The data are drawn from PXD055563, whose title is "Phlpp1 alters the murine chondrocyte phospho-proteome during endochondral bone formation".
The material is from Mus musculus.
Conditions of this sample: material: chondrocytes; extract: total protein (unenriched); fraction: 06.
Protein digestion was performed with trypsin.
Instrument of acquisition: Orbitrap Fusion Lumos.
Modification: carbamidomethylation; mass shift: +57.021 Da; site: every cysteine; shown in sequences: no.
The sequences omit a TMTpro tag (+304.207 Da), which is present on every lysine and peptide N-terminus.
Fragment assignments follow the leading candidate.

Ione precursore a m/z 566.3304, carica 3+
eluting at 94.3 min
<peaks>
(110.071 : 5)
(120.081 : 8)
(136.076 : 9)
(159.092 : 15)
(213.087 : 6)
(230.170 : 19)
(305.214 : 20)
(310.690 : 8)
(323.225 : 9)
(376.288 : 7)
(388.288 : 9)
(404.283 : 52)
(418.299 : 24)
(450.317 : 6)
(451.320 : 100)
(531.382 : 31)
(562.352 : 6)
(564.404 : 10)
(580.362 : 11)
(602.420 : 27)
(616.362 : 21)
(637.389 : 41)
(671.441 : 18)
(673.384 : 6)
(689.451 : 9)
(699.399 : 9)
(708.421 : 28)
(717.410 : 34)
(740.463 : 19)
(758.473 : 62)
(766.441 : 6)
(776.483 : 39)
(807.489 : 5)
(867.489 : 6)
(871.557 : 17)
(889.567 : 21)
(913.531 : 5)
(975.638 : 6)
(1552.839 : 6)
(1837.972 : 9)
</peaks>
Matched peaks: y(1) 451.32; y(3) 766.44; y(4) 867.49; b(1) 404.28; b(3) 616.36; b(4) 717.41; y(2)-17(2+) 310.69; b(4)-18 699.40; b(6)-18 913.53; a(1) 376.29; int PD 213.09; imm. W 159.09; whole tag 305.21
Candidate: VPDTITEWK (confident)
PTMs: only the fixed ones
Theoretical neutral mass: 1695.9693 Da
Precursor mass error: +0.1 ppm
Backbone bonds with an ion: 6 of 8
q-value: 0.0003
Measured neutral mass: 1695.969 Da
Order taken from the database: P2-D3, E7-W8
Further peaks fit a co-eluting peptide: LIASSLVAGEK/3 at m/z 566.02, with b(2) 531.38; y(2) 580.36; b(3) 602.42; b(4) 689.45; y(4) 708.42; b(5) 776.48; y(5) 807.49; b(6) 889.57